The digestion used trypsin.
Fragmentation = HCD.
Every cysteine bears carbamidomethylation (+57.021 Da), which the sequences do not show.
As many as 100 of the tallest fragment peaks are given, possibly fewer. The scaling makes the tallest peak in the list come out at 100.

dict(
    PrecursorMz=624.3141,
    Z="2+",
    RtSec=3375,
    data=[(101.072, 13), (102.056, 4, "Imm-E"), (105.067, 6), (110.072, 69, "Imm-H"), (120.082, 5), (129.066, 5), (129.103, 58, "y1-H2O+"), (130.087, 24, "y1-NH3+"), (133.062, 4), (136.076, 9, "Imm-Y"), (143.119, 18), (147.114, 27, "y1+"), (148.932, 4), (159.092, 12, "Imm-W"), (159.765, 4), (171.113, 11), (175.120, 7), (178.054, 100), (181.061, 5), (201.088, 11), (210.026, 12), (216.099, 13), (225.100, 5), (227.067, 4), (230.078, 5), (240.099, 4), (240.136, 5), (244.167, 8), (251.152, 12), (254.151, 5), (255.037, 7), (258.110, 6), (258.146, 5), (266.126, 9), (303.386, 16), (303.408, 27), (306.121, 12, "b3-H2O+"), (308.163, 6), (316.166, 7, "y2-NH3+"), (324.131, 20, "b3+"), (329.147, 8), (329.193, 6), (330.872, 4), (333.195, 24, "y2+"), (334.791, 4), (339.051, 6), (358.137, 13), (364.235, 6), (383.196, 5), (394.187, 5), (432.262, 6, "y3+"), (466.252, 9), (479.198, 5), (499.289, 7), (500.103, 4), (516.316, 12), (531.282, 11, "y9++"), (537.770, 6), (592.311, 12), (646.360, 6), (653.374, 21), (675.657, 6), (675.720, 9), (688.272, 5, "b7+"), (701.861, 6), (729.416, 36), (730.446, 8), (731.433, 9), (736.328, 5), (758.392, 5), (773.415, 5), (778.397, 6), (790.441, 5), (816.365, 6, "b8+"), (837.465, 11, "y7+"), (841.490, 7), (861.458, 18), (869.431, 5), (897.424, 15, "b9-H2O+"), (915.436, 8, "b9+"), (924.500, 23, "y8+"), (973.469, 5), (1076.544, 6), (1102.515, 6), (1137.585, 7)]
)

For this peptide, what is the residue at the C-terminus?
K = lysine.

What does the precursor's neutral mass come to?
The expression (m/z − 1.00728) × 2 evaluates to 1246.614 Da.

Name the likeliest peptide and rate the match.
GEHSGGYKVWK
Est. probability: 99%
Runners-up: -

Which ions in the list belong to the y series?
y1, y2, y3, y7, y8 and y9.

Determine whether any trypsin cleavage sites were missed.
1 skipped, after K8.

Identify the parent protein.
Levy, isoform A (levy, Q9W1N3), residues 29 to 39.

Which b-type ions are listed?
b3, b7, b8 and b9.